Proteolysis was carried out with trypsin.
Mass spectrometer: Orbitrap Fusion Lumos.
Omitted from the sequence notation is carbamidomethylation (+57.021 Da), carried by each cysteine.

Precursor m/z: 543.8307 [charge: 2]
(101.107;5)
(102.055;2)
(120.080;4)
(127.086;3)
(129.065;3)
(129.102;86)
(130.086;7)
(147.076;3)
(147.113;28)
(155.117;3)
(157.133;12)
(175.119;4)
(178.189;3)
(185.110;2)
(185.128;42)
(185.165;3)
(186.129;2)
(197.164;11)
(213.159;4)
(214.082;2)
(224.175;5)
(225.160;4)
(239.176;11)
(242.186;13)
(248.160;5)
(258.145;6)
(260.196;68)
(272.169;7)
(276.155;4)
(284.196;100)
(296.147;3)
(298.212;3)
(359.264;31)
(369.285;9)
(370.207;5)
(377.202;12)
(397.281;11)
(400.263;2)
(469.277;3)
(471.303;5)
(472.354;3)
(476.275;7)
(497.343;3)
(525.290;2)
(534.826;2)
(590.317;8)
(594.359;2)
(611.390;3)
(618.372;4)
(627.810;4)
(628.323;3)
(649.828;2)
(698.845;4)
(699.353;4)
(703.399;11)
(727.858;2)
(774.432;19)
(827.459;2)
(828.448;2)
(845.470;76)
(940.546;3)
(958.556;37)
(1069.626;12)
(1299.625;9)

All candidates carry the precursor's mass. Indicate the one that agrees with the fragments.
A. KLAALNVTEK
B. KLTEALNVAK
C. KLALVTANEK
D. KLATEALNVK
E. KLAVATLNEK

The peptide is KLAALNVTEK (A). Totals of matched b and y ions: 13 for A, 5 for B, 7 for C, 6 for D and 7 for E.

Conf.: 0.99
Peak annotations:
101.107  a1
102.055  E immonium
129.102  y1-H2O
130.086  y1-NH3
147.113  y1
224.175  b2-H2O
225.160  b2-NH3
242.186  b2
258.145  y2-H2O
276.155  y2
370.207  AALN internal
377.202  y3
476.275  y4
497.343  b5
534.826  precursor-H2O^2+
590.317  y5
594.359  b6-NH3
611.390  b6
703.399  y6
774.432  y7
827.459  y8-H2O
828.448  y8-NH3
845.470  y8
940.546  b9
958.556  y9